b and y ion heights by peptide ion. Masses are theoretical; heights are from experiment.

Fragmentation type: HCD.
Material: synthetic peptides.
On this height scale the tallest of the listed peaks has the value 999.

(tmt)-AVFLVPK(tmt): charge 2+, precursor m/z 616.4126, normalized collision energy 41
	301.207; 430 b1
	376.276; 150 y1
	400.276; 340 b2
	473.328; 999 y2
	547.344; 519 b3
	572.397; 110 y3
	660.428; 490 b4
	685.481; 30 y4
	759.497; 190 b5
	832.549; 50 y5
	931.618; 10 y6

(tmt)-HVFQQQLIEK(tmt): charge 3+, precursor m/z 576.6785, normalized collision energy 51
	184.118; 30 b1++
	233.652; 30 b2++
	307.187; 20 b3++
	367.229; 999 b1
	371.216; 40 b4++
	376.276; 200 y1
	466.298; 559 b2
	505.318; 200 y2
	613.366; 190 b3
	618.402; 80 y3
	731.486; 20 y4
	741.424; 60 b4
	869.483; 10 b5

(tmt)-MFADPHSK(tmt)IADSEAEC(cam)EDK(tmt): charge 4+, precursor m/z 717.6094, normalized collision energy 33
	361.211; 18 b1
	376.276; 164 y1
	390.692; 73 y4++
	458.253; 18 b8+++
	491.303; 218 y2
	508.279; 18 b2
	519.627; 18 b10+++
	557.969; 18 b11+++
	579.316; 18 b3
	620.345; 182 y3
	629.994; 18 b13+++
	653.673; 73 b14+++
	686.876; 18 b8++
	693.014; 36 y14+++
	694.343; 999 b4
	696.687; 91 b15+++
	725.365; 436 y15+++
	750.031; 18 b16+++
	780.376; 182 y4
	791.396; 36 b5
	836.450; 36 b11++
	909.419; 73 y5
	944.487; 54 b13++
	970.488; 54 y13++
	980.006; 36 b14++
	980.456; 54 y6
	1044.527; 36 b15++

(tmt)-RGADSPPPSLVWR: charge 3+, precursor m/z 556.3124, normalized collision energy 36
	175.119; 200 y1
	257.669; 10 b3++
	315.182; 999 b4++
	358.698; 230 b5++
	361.198; 20 y2
	379.221; 20 y6++
	386.271; 10 b1
	407.224; 280 b6++
	427.748; 110 y7++
	455.751; 130 b7++
	460.267; 20 y3
	476.274; 50 y8++
	504.277; 10 b8++
	514.330; 10 b3
	547.793; 80 b9++
	573.351; 30 y4
	604.335; 70 b10++
	629.357; 100 b4
	653.869; 30 b11++
	660.383; 100 y5
	716.389; 80 b5
	746.909; 20 b12++
	757.436; 470 y6
	854.488; 330 y7
	951.541; 160 y8
	1038.573; 250 y9

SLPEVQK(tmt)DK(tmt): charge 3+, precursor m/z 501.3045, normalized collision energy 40
	201.123; 110 b2
	298.176; 10 b3
	376.276; 450 y1
	424.784; 350 y3++
	488.813; 639 y4++
	491.303; 220 y2
	538.347; 999 y5++
	602.869; 689 y6++
	651.395; 460 y7++
	848.561; 30 y3
	976.619; 20 y4
	1075.688; 10 y5
	1126.631; 20 b8

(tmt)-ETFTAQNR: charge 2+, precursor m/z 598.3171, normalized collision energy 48
	175.119; 999 y1
	289.162; 170 y2
	359.213; 799 b1
	417.220; 90 y3
	460.260; 809 b2
	488.258; 140 y4
	589.305; 140 y5
	607.329; 470 b3
	708.377; 320 b4
	736.374; 60 y6
	779.414; 80 b5
	837.421; 90 y7
	907.472; 10 b6
	1021.515; 40 b7

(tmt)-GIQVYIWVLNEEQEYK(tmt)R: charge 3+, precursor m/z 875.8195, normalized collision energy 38
	175.119; 230 y1
	287.192; 350 b1
	348.224; 50 y3++
	400.276; 300 b2
	412.745; 20 y4++
	476.774; 40 y5++
	528.334; 909 b3
	532.377; 30 y2
	541.296; 40 y6++
	605.817; 20 y7++
	627.403; 939 b4
	662.838; 30 y8++
	695.440; 120 y3
	719.380; 40 y9++
	768.915; 20 y10++
	790.466; 999 b5
	824.483; 40 y4
	861.954; 30 y11++
	903.550; 559 b6
	918.496; 40 y12++
	952.541; 100 y5
	1081.584; 90 y6
	1089.629; 140 b7
	1188.698; 50 b8
	1210.627; 80 y7
	1324.669; 160 y8
	1437.754; 210 y9
	1536.822; 120 y10
	1722.901; 100 y11
	1999.049; 20 y13

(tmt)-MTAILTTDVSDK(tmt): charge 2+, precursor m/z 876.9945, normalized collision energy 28
	361.211; 420 b1
	376.276; 999 y1
	462.258; 370 b2
	491.303; 140 y2
	533.295; 749 b3
	578.335; 330 y3
	646.380; 879 b4
	677.403; 529 y4
	759.464; 490 b5
	792.430; 160 y5
	860.511; 190 b6
	893.478; 260 y6
	961.559; 50 b7
	994.525; 490 y7
	1076.586; 400 b8
	1107.609; 529 y8
	1175.654; 120 b9
	1220.694; 200 y9
	1262.686; 50 b10
	1291.731; 150 y10
	1377.713; 230 b11
	1392.778; 220 y11

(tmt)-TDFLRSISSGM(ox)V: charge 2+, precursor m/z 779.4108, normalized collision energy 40
	118.086; 100 y1
	265.122; 70 y2
	322.143; 20 y3
	331.218; 180 b1
	446.245; 999 b2
	475.269; 130 b6++
	531.811; 50 b7++
	575.327; 60 b8++
	593.313; 470 b3
	618.843; 70 b9++
	647.354; 230 b10++
	706.397; 360 b4
	720.871; 20 b11++
	862.498; 30 b5

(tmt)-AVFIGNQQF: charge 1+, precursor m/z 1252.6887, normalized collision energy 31
	294.145; 20 y2
	301.207; 270 b1
	400.276; 539 b2
	422.203; 10 y3
	547.344; 999 b3
	660.428; 539 b4
	706.352; 20 y6
	717.450; 250 b5
	831.493; 270 b6
	853.420; 20 y7
	959.551; 240 b7
	1087.610; 130 b8

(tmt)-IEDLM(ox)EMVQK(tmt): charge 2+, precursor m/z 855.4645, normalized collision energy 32
	343.254; 500 b1
	376.276; 579 y1
	472.297; 320 b2
	504.334; 490 y2
	587.324; 999 b3
	603.403; 240 y3
	700.408; 300 b4
	734.443; 290 y4
	847.443; 200 b5
	863.486; 200 y5
	976.486; 150 b6
	1010.521; 60 y6
	1107.526; 160 b7
	1123.605; 200 y7
	1206.595; 140 b8
	1238.632; 90 y8
	1334.653; 80 b9
	1367.675; 120 y9